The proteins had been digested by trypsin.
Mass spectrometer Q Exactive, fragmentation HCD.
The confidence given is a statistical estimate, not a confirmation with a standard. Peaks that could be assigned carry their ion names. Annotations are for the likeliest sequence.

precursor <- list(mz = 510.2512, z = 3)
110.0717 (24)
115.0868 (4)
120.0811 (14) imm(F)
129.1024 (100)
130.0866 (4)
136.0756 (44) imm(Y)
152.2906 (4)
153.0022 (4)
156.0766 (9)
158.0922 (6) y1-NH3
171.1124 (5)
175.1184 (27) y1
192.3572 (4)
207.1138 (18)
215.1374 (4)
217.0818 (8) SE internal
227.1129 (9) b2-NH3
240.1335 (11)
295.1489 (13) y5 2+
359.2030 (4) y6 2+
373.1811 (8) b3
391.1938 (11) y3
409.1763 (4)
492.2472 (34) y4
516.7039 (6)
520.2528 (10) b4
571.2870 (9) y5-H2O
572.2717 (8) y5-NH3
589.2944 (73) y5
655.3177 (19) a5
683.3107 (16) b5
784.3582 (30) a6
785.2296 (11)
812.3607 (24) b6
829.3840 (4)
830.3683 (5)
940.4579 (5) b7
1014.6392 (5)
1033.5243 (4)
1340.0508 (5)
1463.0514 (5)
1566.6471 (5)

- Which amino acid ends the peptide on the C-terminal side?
  Arginine, symbol R.

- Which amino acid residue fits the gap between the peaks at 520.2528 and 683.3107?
  The difference is 163.0579, which corresponds to tyrosine (Y), residue mass 163.0633.

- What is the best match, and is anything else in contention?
  SREFYEKPTSER - 0.99

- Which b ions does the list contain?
  b3, b4, b5, b6 and b7.

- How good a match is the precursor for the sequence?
  0.0 ppm, based on a calculated m/z of 510.2512.

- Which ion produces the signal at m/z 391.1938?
  Ion y3 is the peak at m/z 391.1938: the last 3 residues (SER), charge 1+.

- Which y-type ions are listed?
  y1, y3, y4, y5 and y6.